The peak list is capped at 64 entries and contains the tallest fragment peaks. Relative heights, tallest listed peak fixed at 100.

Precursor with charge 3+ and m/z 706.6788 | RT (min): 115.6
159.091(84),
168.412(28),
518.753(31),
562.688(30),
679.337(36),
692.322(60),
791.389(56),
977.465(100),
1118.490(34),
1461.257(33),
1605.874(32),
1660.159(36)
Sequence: NPLSTSNQWLWVSDDTVR (prob. 0.60)
Precursor neutral mass: 2117.015 Da
Ions assigned:
977.465 → y8
159.091 → imm(W)
692.322 → y6
791.389 → y7

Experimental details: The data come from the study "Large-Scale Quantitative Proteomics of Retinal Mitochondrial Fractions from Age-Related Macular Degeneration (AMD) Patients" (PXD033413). Origin (species): Homo sapiens. Conditions of this sample: material: retinal pigment epithelium, organelle-enriched fraction; clinical group: early AMD (Minnesota Grading System stage 2). The proteins had been digested by trypsin. Instrument = Orbitrap Fusion Lumos.